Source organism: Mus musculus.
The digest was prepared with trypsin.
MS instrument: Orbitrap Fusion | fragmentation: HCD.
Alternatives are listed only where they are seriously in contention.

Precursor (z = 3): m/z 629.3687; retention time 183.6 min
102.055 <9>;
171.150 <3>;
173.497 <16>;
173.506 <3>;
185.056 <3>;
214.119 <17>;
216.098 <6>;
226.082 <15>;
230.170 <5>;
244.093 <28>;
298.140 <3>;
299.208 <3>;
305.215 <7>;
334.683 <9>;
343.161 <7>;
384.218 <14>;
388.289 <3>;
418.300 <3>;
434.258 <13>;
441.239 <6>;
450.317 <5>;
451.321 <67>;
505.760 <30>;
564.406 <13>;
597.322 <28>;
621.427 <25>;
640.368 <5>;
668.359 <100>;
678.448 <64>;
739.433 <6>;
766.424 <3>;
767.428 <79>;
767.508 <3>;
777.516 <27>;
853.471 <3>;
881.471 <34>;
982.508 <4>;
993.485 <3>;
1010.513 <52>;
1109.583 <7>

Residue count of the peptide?
Its length is 12 residues.

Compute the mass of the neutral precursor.
Neutral mass = 3 × (m/z − 1.00728) = 1885.084 Da.

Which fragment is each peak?
668.359	b3+
767.428	b4+
451.321	y1+
678.448	y4+
1010.513	b6+
881.471	b5+
244.093	NE internal
597.322	b2+
777.516	y5+
621.427	y3+
214.119	VN internal
226.082	NE-H2O internal
564.406	y2+
434.258	b1+
102.055	imm(E)
343.161	VNE internal
1109.583	b7+
305.215	tag ion
216.098	NE-CO internal
739.433	a4+
640.368	a3+
993.485	b6-NH3+
853.471	a5+

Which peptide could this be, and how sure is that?
[TMTpro]-EYAVNEVVGGIK[TMTpro]
Certainty: firm